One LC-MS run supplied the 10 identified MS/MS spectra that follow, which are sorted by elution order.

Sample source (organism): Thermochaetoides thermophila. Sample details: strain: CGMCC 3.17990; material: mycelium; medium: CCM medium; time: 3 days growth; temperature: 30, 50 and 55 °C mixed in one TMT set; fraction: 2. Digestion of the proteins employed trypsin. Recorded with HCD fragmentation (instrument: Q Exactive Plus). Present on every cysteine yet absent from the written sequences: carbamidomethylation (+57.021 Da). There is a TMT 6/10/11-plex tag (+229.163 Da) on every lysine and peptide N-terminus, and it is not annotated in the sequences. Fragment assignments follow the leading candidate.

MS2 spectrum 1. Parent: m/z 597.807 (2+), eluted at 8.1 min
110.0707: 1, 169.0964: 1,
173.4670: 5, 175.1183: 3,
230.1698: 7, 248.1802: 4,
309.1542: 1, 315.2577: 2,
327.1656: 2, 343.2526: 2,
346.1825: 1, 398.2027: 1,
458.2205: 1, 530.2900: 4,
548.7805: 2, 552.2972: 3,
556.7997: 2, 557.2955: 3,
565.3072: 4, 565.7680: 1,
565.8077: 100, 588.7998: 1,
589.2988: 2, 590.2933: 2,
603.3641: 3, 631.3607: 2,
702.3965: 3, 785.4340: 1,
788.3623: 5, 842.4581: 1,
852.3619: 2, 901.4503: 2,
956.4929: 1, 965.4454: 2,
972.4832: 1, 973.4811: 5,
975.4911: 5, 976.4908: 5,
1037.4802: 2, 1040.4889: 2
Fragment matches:
m/z 175.1183: y1
m/z 346.1825: y3
m/z 852.3619: y8
m/z 343.2526: b1
m/z 631.3607: b4
m/z 702.3965: b5
m/z 788.3623: y8-64
m/z 785.4340: b6-64
m/z 842.4581: b7-64
m/z 956.4929: b8-64
m/z 315.2577: a1
m/z 603.3641: a4
m/z 565.8077: p-64^2+
m/z 588.7998: p-18^2+
m/z 589.2988: p-17^2+
m/z 230.1698: whole tag
Candidate: LSSNAM(ox)GNR
Match probability: 90%
Modifications: oxidation on M6
Formula: C44[13C]4H84N15[15N]O17S
Bond coverage: 5 of 8
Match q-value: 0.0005
Observed mass: 1193.599 Da

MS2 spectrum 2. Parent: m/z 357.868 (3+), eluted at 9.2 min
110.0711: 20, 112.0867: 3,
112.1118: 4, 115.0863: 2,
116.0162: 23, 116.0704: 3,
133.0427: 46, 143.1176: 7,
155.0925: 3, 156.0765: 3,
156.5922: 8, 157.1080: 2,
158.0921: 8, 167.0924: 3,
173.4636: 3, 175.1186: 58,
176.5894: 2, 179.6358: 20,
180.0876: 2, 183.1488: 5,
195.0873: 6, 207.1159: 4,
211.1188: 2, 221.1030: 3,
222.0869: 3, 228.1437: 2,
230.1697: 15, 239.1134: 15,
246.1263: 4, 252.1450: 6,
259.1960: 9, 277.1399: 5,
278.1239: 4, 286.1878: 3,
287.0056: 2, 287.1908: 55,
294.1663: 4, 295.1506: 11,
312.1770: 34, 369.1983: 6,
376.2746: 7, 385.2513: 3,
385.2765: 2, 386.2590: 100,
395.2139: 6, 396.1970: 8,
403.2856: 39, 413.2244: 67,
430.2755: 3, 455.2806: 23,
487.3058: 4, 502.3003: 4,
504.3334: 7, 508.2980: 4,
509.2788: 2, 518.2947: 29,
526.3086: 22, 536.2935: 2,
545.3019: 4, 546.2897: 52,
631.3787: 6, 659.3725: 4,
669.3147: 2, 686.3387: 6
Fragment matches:
m/z 175.1186: y1
m/z 312.1770: y2
m/z 156.5922: y2^2+
m/z 413.2244: y3
m/z 207.1159: y3^2+
m/z 526.3086: y4
m/z 686.3387: y5
m/z 287.1908: b1
m/z 386.2590: b2
m/z 546.2897: b3
m/z 659.3725: b4
m/z 157.1080: y1-18
m/z 158.0921: y1-17
m/z 294.1663: y2-18
m/z 295.1506: y2-17
m/z 395.2139: y3-18
m/z 396.1970: y3-17
m/z 508.2980: y4-18
m/z 509.2788: y4-17
m/z 669.3147: y5-17
m/z 259.1960: a1
m/z 518.2947: a3
m/z 631.3787: a4
m/z 211.1188: internal TH-28
m/z 221.1030: internal TH-18
m/z 239.1134: internal TH
m/z 110.0711: H immonium
m/z 112.0867: R-17 immonium
m/z 133.0427: C(cam) immonium
m/z 230.1697: whole tag
Candidate: GVCLTHR
Match probability: 99%
Modifications: only the fixed ones
Formula: C42[13C]4H79N14[15N]O12S
Bond coverage: 6 of 6
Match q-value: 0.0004
Observed mass: 1070.582 Da

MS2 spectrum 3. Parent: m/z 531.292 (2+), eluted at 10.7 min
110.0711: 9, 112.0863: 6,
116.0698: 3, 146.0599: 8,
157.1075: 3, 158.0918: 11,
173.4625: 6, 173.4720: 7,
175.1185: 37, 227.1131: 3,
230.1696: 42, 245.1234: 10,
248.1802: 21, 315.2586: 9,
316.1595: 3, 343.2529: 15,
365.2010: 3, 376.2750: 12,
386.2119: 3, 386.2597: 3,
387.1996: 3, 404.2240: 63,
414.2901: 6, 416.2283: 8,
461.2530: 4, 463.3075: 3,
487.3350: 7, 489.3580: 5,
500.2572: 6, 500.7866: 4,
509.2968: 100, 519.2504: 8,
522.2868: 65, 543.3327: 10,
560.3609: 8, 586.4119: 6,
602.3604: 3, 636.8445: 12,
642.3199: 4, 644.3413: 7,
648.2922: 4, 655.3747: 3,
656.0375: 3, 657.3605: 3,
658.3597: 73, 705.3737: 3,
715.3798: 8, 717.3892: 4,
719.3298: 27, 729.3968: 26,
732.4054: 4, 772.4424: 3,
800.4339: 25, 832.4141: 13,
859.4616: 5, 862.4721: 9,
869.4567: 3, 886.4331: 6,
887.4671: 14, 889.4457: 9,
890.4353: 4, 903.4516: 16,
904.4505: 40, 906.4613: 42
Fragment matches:
m/z 175.1185: y1
m/z 404.2240: y4
m/z 519.2504: y5
m/z 648.2922: y6
m/z 719.3298: y7
m/z 343.2529: b1
m/z 414.2901: b2
m/z 543.3327: b3
m/z 658.3597: b4
m/z 729.3968: b5
m/z 800.4339: b6
m/z 887.4671: b7
m/z 157.1075: y1-18
m/z 158.0918: y1-17
m/z 245.1234: y2-17
m/z 316.1595: y3-17
m/z 386.2119: y4-18
m/z 387.1996: y4-17
m/z 869.4567: b7-18
m/z 315.2586: a1
m/z 772.4424: a6
m/z 522.2868: p-18^2+
m/z 112.0863: R-17 immonium
m/z 230.1696: whole tag
Candidate: LAEDAASR
Match probability: 99%
Modifications: only the fixed ones
Formula: C41[13C]4H77N12[15N]O16
Bond coverage: 7 of 7
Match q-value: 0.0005
Observed mass: 1060.569 Da

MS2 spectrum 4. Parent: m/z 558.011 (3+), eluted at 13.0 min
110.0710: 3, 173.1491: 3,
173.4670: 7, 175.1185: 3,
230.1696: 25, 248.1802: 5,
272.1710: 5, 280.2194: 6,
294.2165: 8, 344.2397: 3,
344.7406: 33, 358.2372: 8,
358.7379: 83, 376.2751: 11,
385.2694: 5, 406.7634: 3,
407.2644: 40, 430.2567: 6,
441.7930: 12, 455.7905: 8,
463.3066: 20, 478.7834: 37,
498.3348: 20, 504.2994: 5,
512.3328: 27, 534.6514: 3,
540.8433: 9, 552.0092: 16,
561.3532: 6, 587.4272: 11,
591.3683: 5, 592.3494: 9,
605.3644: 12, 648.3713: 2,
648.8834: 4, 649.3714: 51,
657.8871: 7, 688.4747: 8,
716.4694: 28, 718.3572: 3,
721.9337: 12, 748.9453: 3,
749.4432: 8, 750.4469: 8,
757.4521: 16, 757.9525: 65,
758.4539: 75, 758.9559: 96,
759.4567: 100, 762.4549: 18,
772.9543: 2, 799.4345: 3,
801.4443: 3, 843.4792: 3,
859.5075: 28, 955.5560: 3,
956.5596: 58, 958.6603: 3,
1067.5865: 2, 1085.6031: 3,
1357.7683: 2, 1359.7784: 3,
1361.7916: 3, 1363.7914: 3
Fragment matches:
m/z 376.2751: y1
m/z 463.3066: y2
m/z 592.3494: y3
m/z 649.3714: y4
m/z 762.4549: y5
m/z 859.5075: y6
m/z 430.2567: y6^2+
m/z 956.5596: y7
m/z 478.7834: y7^2+
m/z 1085.6031: y8
m/z 587.4272: b1
m/z 294.2165: b1^2+
m/z 716.4694: b2
m/z 358.7379: b2^2+
m/z 407.2644: b3^2+
m/z 455.7905: b4^2+
m/z 512.3328: b5^2+
m/z 540.8433: b6^2+
m/z 605.3644: b7^2+
m/z 648.8834: b8^2+
m/z 1067.5865: y8-18
m/z 688.4747: a2
m/z 552.0092: p-18^3+
m/z 230.1696: whole tag
Candidate: KEPPLGESK
Match probability: 99%
Modifications: only the fixed ones
Formula: C67[13C]12H133N14[15N]3O21
Bond coverage: 8 of 8
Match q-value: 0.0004
Observed mass: 1671.011 Da

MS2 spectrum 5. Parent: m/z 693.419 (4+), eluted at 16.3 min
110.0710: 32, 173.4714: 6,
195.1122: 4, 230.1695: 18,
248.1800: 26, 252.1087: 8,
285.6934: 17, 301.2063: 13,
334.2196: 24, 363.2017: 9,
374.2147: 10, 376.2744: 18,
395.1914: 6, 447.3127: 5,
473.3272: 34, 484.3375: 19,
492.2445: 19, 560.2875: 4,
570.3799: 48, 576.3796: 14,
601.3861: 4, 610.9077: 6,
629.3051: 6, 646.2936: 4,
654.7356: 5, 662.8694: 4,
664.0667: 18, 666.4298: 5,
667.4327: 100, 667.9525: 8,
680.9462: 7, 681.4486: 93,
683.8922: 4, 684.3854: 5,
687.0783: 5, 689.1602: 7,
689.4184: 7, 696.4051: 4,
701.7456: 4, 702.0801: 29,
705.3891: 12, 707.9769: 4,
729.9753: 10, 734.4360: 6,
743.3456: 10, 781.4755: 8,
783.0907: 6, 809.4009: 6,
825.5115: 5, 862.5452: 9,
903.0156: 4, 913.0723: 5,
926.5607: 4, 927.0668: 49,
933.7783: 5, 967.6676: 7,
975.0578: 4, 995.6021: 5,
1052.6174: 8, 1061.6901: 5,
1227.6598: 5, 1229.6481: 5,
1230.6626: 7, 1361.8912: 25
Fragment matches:
m/z 376.2744: y1
m/z 473.3272: y2
m/z 570.3799: y3
m/z 285.6934: y3^2+
m/z 667.4327: y4
m/z 334.2196: y4^2+
m/z 781.4755: y5
m/z 705.3891: y11^2+
m/z 301.2063: b1
m/z 967.6676: b5
m/z 484.3375: b5^2+
m/z 576.3796: b7^2+
m/z 1361.8912: b9
m/z 681.4486: b9^2+
m/z 729.9753: b10^2+
m/z 862.5452: b13^2+
m/z 927.0668: b14^2+
m/z 995.6021: b15^2+
m/z 664.0667: b15^3+
m/z 1052.6174: b16^2+
m/z 702.0801: b16^3+
m/z 734.4360: b17^3+
m/z 689.1602: p-17^4+
m/z 195.1122: internal PP
m/z 252.1087: internal HN
m/z 363.2017: internal PPPA
m/z 395.1914: internal PPAE
m/z 492.2445: internal PPPAE
m/z 629.3051: internal PPPAEH
m/z 646.2936: internal PPAEHN
m/z 110.0710: H immonium
m/z 230.1695: whole tag
Candidate: APVIKPSPLPPPAEHNPPPK
Match probability: 99%
Modifications: only the fixed ones
Formula: C122[13C]12H215N28[15N]3O31
Bond coverage: 12 of 19
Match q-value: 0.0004
Observed mass: 2769.647 Da

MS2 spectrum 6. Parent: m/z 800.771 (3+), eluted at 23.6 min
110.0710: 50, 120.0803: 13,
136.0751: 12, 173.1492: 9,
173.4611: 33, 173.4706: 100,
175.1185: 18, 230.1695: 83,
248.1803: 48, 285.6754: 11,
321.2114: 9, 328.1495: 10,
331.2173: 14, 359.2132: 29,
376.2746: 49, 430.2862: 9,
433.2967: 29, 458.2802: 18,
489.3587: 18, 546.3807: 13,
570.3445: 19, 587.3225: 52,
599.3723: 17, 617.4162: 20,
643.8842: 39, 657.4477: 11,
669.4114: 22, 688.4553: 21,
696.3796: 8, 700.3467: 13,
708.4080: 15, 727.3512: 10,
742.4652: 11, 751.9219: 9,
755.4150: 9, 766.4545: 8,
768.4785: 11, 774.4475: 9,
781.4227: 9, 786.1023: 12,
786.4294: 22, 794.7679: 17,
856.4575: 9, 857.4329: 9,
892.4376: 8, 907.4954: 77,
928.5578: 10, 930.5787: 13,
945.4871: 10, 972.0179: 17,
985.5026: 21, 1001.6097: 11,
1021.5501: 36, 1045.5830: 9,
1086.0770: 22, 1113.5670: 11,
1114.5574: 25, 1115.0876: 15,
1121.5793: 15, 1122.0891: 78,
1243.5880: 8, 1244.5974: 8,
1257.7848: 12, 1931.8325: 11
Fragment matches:
m/z 376.2746: y1
m/z 433.2967: y2
m/z 546.3807: y3
m/z 617.4162: y4
m/z 688.4553: y5
m/z 930.5787: y7
m/z 1001.6097: y8
m/z 643.8842: y10^2+
m/z 708.4080: y11^2+
m/z 907.4954: y15^2+
m/z 972.0179: y16^2+
m/z 1021.5501: y17^2+
m/z 359.2132: b1
m/z 458.2802: b2
m/z 587.3225: b3
m/z 755.4150: b5
m/z 856.4575: b6
m/z 985.5026: b7
m/z 1243.5880: b9
m/z 700.3467: b10^2+
m/z 727.3512: b11-17^2+
m/z 331.2173: a1
m/z 430.2862: a2
m/z 794.7679: p-18^3+
m/z 230.1695: whole tag
m/z 1244.5974: b9 13C
Candidate: EVEPATEEERAELAALGK
Match probability: 99%
Modifications: only the fixed ones
Formula: C98[13C]8H176N24[15N]2O36
Bond coverage: 15 of 17
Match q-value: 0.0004
Observed mass: 2399.291 Da

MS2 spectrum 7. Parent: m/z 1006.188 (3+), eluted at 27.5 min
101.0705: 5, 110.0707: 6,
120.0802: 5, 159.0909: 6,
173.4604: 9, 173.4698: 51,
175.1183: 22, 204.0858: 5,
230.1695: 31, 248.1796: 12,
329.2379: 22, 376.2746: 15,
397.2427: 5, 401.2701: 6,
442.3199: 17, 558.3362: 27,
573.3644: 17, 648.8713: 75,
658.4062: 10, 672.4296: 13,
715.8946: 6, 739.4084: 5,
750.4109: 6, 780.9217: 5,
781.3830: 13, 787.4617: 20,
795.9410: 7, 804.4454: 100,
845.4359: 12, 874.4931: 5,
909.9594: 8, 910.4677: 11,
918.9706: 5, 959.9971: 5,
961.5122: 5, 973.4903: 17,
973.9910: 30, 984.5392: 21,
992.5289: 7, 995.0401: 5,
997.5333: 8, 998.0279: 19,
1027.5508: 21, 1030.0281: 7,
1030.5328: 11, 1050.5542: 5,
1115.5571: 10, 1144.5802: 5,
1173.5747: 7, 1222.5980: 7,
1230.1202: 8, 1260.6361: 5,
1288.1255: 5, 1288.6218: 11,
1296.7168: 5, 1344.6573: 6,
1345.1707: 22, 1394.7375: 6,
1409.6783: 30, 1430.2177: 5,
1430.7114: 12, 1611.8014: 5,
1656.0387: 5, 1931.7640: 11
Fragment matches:
m/z 175.1183: y1
m/z 558.3362: y5
m/z 1027.5508: y10
m/z 1296.7168: y12
m/z 648.8713: y12^2+
m/z 804.4454: y15^2+
m/z 1115.5571: y21^2+
m/z 1222.5980: y23^2+
m/z 1288.1255: y24^2+
m/z 1344.6573: y25^2+
m/z 329.2379: b1
m/z 442.3199: b2
m/z 573.3644: b3
m/z 672.4296: b4
m/z 787.4617: b5
m/z 874.4931: b6
m/z 961.5122: b7
m/z 1409.6783: b11
m/z 1230.1202: b21^2+
m/z 1394.7375: y13-17
m/z 795.9410: y15-17^2+
m/z 101.0705: Q immonium
m/z 230.1695: whole tag
m/z 1288.6218: y24^2+ 13C
Candidate: VIMVDSSTMTDPVDIRPVSADAQALR
Match probability: 90%
Modifications: only the fixed ones
Formula: C125[13C]4H219N34[15N]O43S2
Bond coverage: 12 of 25
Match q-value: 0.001
Observed mass: 3015.542 Da

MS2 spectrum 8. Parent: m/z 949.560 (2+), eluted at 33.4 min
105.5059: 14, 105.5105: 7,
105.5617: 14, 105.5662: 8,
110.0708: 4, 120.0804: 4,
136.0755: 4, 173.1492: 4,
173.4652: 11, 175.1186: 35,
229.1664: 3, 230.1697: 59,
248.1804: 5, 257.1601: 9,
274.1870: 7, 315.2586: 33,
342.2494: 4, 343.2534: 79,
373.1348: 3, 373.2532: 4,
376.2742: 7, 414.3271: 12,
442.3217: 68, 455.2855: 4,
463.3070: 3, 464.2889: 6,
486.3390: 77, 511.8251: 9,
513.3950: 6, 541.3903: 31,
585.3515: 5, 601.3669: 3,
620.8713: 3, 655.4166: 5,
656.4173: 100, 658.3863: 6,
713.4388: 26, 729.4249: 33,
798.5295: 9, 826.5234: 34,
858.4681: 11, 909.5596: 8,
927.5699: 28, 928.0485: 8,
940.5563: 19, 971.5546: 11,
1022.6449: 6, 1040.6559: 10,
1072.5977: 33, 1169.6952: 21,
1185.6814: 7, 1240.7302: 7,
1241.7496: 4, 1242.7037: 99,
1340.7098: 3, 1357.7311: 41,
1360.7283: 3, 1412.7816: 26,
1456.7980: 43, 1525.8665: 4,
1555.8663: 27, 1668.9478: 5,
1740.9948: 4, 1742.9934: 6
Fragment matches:
m/z 175.1186: y1
m/z 274.1870: y2
m/z 373.2532: y3
m/z 486.3390: y4
m/z 601.3669: y5
m/z 658.3863: y6
m/z 729.4249: y7
m/z 858.4681: y8
m/z 971.5546: y9
m/z 1072.5977: y10
m/z 1185.6814: y11
m/z 1242.7037: y12
m/z 1357.7311: y13
m/z 1456.7980: y14
m/z 1555.8663: y15
m/z 343.2534: b1
m/z 442.3217: b2
m/z 541.3903: b3
m/z 656.4173: b4
m/z 713.4388: b5
m/z 826.5234: b6
m/z 927.5699: b7
m/z 1040.6559: b8
m/z 1169.6952: b9
m/z 1240.7302: b10
m/z 1412.7816: b12
m/z 1525.8665: b13
m/z 257.1601: y2-17
m/z 1340.7098: y13-17
m/z 909.5596: b7-18
m/z 1022.6449: b8-18
m/z 315.2586: a1
m/z 414.3271: a2
m/z 513.3950: a3
m/z 798.5295: a6
m/z 940.5563: p-18^2+
m/z 373.1348: internal EAGD
m/z 230.1697: whole tag
Candidate: LVVDGITLEAGDLVVR
Match probability: 99%
Modifications: only the fixed ones
Formula: C82[13C]4H149N20[15N]O26
Bond coverage: 15 of 15
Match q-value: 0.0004
Observed mass: 1897.105 Da

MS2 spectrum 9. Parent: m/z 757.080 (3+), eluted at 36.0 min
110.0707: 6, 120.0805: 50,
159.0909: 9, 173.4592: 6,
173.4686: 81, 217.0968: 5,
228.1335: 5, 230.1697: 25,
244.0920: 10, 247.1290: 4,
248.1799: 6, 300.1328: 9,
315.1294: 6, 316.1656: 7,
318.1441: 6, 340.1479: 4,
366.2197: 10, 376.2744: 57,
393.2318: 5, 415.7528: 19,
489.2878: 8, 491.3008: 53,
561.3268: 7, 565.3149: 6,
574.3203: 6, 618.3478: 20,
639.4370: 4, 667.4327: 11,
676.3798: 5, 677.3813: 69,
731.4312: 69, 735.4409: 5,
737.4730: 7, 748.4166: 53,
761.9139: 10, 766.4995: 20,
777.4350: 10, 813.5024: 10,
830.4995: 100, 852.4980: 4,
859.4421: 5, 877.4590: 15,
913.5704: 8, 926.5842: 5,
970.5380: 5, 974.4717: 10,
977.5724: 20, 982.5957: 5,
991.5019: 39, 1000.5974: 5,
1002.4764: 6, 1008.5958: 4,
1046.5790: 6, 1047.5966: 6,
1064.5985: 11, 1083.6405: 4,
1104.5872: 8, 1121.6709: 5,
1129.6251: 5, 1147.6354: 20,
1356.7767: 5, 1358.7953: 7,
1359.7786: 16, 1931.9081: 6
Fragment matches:
m/z 376.2744: y1
m/z 491.3008: y2
m/z 677.3813: y3
m/z 748.4166: y4
m/z 877.4590: y5
m/z 991.5019: y6
m/z 1104.5872: y7
m/z 561.3268: b3
m/z 618.3478: b4
m/z 731.4312: b5
m/z 830.4995: b6
m/z 977.5724: b7
m/z 1064.5985: b8
m/z 859.4421: y5-18
m/z 974.4717: y6-17
m/z 667.4327: b5-64
m/z 766.4995: b6-64
m/z 913.5704: b7-64
m/z 1000.5974: b8-64
m/z 1147.6354: b9-18
m/z 228.1335: internal LN
m/z 244.0920: internal NE
m/z 315.1294: internal NEA
m/z 120.0805: F immonium
m/z 159.0909: W immonium
m/z 230.1697: whole tag
Candidate: M(ox)IAGLVFSTLNEAWDK
Match probability: 99%
Modifications: oxidation on M1
Formula: C98[13C]8H167N21[15N]2O29S
Bond coverage: 13 of 15
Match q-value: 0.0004
Observed mass: 2268.218 Da
Probably co-isolated: YLGVDLFTK, charge 2, m/z 757.45; its peaks: y4 737.4730, b5 777.4350, y5 852.4980, y7 1008.5958, y8 1121.6709

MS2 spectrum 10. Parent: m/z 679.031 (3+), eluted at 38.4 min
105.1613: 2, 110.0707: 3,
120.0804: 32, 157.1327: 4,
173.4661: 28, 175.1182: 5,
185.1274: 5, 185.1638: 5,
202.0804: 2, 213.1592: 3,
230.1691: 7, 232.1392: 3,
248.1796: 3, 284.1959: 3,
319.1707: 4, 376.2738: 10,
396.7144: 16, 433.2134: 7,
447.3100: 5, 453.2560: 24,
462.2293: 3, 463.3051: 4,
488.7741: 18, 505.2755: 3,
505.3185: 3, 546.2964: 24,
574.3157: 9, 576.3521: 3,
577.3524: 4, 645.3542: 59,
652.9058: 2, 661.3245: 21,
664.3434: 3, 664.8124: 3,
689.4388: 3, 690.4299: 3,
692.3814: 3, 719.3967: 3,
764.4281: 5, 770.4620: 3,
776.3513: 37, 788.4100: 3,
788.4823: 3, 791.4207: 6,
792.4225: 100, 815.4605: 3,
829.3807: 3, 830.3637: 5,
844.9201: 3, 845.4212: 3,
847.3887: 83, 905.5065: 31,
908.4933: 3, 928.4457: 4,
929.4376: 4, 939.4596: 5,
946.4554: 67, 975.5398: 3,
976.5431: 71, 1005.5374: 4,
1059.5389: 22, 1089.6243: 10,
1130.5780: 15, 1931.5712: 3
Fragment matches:
m/z 175.1182: y1
m/z 232.1392: y2
m/z 319.1707: y3
m/z 433.2134: y4
m/z 546.2964: y5
m/z 661.3245: y6
m/z 776.3513: y7
m/z 847.3887: y8
m/z 946.4554: y9
m/z 1059.5389: y10
m/z 1130.5780: y11
m/z 574.3157: b3
m/z 645.3542: b4
m/z 792.4225: b5
m/z 905.5065: b6
m/z 976.5431: b7
m/z 1089.6243: b8
m/z 829.3807: y8-18
m/z 830.3637: y8-17
m/z 928.4457: y9-18
m/z 929.4376: y9-17
m/z 764.4281: a5
m/z 157.1327: internal LA-28
m/z 185.1274: internal LA
m/z 185.1638: internal IV-28
m/z 202.0804: internal NS
m/z 213.1592: internal IV
m/z 284.1959: internal AIV
m/z 120.0804: F immonium
m/z 230.1691: whole tag
Candidate: SWAAFLAIVADDLNSGR
Match probability: 99%
Modifications: only the fixed ones
Formula: C89[13C]4H144N23[15N]O27
Bond coverage: 14 of 16
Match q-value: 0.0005
Observed mass: 2034.071 Da